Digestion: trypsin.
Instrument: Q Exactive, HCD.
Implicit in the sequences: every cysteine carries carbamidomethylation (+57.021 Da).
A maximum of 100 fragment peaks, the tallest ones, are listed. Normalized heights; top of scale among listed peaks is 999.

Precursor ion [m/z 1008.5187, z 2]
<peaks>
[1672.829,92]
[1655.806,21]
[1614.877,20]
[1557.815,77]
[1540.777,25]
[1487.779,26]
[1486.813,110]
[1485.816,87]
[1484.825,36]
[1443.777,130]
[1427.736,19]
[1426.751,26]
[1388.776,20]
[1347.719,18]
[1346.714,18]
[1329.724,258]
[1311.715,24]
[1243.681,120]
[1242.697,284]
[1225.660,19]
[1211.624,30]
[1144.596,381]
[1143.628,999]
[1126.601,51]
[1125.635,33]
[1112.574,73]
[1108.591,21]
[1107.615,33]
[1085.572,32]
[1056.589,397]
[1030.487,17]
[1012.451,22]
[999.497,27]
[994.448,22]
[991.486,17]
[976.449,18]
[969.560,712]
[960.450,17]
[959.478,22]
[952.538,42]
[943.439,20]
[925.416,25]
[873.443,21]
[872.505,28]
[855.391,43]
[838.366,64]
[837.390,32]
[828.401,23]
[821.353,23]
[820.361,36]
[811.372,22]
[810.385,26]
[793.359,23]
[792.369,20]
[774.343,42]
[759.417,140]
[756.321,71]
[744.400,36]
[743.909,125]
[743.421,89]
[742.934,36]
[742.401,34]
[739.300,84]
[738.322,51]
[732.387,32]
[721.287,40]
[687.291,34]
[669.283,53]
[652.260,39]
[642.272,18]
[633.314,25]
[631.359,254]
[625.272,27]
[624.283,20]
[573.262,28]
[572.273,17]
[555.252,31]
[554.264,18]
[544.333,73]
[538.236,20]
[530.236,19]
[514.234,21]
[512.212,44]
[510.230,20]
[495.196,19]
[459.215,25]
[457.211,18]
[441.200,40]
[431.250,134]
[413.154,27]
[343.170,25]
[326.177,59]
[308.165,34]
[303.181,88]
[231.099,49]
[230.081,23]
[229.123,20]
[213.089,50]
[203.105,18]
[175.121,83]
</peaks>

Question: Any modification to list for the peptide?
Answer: No, none.

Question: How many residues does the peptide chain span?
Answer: 18 amino acid residues.

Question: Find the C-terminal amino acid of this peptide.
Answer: The residue is arginine (R).

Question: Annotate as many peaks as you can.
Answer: 1143.628 y10+; 969.560 y8+; 1056.589 y9+; 1242.697 y11+; 1329.724 y12+; 631.359 y5+; 759.417 y6+; 1443.777 y13+; 1672.829 y15+; 303.181 y2+; 175.121 y1+; 1557.815 y14+; 544.333 y4+; 756.321 b7-H2O+; 326.177 b3-H2O+; 669.283 b6-H2O+; 1126.601 y10-NH3+; 213.089 b2-H2O+; 231.099 b2+; 855.391 b8-H2O+; 774.343 b7+; 952.538 y8-NH3+; 441.200 b4-H2O+; 687.291 b6+; 742.401 y6-NH3+; 555.252 b5-H2O+; 872.505 y7+; 573.262 b5+; 999.497 prec-H2O++; 1426.751 y13-NH3+; 459.215 b4+; 1540.777 y14-NH3+; 1311.715 y12-H2O+; 828.401 y15-NH3++; 230.081 int. DN; 1655.806 y15-NH3+; 229.123 int. ID; 1225.660 y11-NH3+; 457.211 int. IDNN; 203.105 a2+; 960.450 b9+

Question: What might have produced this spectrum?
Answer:
1. ETIDNNSVSSPLQSLQQR (confidence 99%)

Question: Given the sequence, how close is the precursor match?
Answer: The calculated m/z is 1008.5033, so the error is +15.3 ppm.